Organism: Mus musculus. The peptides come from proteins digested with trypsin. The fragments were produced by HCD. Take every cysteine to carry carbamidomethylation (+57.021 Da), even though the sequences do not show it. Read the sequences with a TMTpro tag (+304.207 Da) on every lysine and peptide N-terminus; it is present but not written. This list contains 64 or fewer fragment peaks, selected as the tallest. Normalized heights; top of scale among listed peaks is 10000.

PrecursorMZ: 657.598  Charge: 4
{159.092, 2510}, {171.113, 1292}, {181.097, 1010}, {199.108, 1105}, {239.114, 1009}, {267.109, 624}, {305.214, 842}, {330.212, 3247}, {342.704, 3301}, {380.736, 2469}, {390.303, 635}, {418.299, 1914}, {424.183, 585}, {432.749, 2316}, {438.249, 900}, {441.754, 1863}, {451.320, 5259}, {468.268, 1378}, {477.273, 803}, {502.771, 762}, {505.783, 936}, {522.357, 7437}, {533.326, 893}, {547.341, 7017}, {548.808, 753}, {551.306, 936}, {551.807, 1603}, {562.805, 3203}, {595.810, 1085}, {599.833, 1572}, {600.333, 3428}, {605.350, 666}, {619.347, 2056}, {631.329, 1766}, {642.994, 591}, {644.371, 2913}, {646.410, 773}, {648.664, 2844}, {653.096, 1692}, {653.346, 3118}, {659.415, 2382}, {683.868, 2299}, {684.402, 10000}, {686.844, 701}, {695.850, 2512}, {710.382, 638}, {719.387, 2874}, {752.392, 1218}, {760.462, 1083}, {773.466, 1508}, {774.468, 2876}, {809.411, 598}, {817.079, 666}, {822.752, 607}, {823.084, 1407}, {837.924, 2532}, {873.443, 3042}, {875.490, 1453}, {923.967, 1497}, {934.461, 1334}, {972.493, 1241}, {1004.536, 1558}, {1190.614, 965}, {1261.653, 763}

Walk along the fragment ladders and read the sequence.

The precursor ion (m/z 657.598, charge 4+) has a neutral mass of 2626.363 Da.

Beginning at water plus a proton (19.018), read the y ions from the C-terminus:
y1 451.320: +432.302 = K(+304.21)
y2 522.357: +71.037 = A
y3 659.415: +137.058 = H
y4 760.462: +101.047 = T
y5 875.490: +115.028 = D
y6 1004.536: +129.046 = E
y7 1190.614: +186.078 = W
y8 1261.653: +71.039 = A
Beyond the last y ion, up to the whole peptide (MH+): 1365.72 = residues not identified by this step

b fragments, read from the N-terminus, starting with one proton (1.007):
b1 418.299: +417.292 = L/I with the terminal +304.21
b2 547.341: +129.042 = E
b3 684.402: +137.061 = H

b 684.402 plus y 1261.653 differs from the neutral mass plus two protons by 682.32 = residues not identified by this step

Together the steps give LEH[gap 682.32]AWEDTHAK, with each open stretch written as its mass. L = Leu or Ile.

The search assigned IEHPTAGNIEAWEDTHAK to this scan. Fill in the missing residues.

PTAGNIE weighs 682.329, for the gap of 682.32.
Peptide mass: 2626.364 Da (calculated).

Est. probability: 99%
Fragment matches:
| m/z | ion |
|---|---|
| 451.320 | y(1) |
| 522.357 | y(2) |
| 659.415 | y(3) |
| 330.212 | y(3)^2 |
| 760.462 | y(4) |
| 380.736 | y(4)^2 |
| 875.490 | y(5) |
| 438.249 | y(5)^2 |
| 1004.536 | y(6) |
| 502.771 | y(6)^2 |
| 1190.614 | y(7) |
| 595.810 | y(7)^2 |
| 1261.653 | y(8) |
| 631.329 | y(8)^2 |
| 695.850 | y(9)^2 |
| 752.392 | y(10)^2 |
| 809.411 | y(11)^2 |
| 837.924 | y(12)^2 |
| 873.443 | y(13)^2 |
| 923.967 | y(14)^2 |
| 972.493 | y(15)^2 |
| 648.664 | y(15)^3 |
| 418.299 | b(1) |
| 547.341 | b(2) |
| 684.402 | b(3) |
| 342.704 | b(3)^2 |
| 441.754 | b(5)^2 |
| 477.273 | b(6)^2 |
| 505.783 | b(7)^2 |
| 562.805 | b(8)^2 |
| 619.347 | b(9)^2 |
| 683.868 | b(10)^2 |
| 719.387 | b(11)^2 |
| 934.461 | b(14)^2 |
| 686.844 | y(9)-H2O^2 |
| 432.749 | b(5)-H2O^2 |
| 468.268 | b(6)-H2O^2 |
| 710.382 | b(11)-H2O^2 |
| 390.303 | a(1) |
| 653.096 | p-H2O^4 |
| 653.346 | p-NH3^4 |
| 171.113 | internal-PT-CO |
| 181.097 | internal-PT-H2O |
| 199.108 | internal-PT |
| 239.114 | internal-TH |
| 267.109 | internal-EH |
| 159.092 | imm W |
| 305.214 | tag ion |